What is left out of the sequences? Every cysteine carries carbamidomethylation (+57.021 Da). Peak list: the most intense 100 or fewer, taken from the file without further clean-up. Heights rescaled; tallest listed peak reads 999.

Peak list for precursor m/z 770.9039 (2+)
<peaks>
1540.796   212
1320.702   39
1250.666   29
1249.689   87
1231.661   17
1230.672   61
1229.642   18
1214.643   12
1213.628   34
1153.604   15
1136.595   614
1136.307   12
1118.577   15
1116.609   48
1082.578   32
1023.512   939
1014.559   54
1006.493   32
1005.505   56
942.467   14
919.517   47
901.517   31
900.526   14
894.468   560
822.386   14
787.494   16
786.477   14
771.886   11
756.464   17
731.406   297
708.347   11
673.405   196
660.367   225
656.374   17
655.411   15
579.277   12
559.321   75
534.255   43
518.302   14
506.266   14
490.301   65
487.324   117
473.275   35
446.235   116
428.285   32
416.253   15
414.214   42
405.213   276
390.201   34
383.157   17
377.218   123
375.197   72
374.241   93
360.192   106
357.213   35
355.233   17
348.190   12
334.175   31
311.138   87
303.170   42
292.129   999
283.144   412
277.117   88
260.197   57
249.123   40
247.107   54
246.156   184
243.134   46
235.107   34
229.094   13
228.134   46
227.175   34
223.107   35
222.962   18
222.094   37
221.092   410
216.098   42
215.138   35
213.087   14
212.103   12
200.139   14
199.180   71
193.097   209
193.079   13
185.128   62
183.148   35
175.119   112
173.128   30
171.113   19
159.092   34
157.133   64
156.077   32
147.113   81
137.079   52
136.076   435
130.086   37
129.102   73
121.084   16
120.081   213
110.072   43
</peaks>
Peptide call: GYALIEYATLAEAR
Estimated probability: 0.99
Also possible: none close
Modifications: none | Theoretical neutral mass: 1539.7933 Da | Share of listed intensity explained: 69% | Backbone bonds with an ion: 12 of 13 | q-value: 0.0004
Fragment assignments: y1 (175.119), y2 (246.156), y3 (375.197), y4 (446.235), y5 (559.321), y6 (660.367), y7 (731.406), y8 (894.468), y9 (1023.512), y10 (1136.595), y11 (1249.689), b2 (221.092), b3 (292.129), b4 (405.213), b5 (518.302), y9-H2O (1005.505), y9-NH3 (1006.493), y10-H2O (1118.577), a2 (193.097), a4 (377.218), a5 (490.301), p (1540.796), internal AL-CO (157.133), internal AL (185.128), internal LI-CO (199.180), internal TL (215.138), internal LI (227.175), internal YA (235.107), internal IE (243.134), internal YAL (348.190), internal ATLA (357.213), immonium Y (136.076), immonium Y M+1 (137.079), b2 M+1 (222.094)

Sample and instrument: Species: Verticillium dahliae JR2. Mycelia grown 2 days in simulated xylem medium in light; GFP-trap pull-down; chloroform-methanol extraction; trypsin digestion with RapiGest; StageTip cleanup; LC-MS/MS on Q Exactive HF (HCD); MaxQuant/Perseus label-free analysis. Proteins were digested with trypsin. Mass spectrometer used: Q Exactive HF. Fragments with a clear isotope pattern were recalculated as singly charged ions.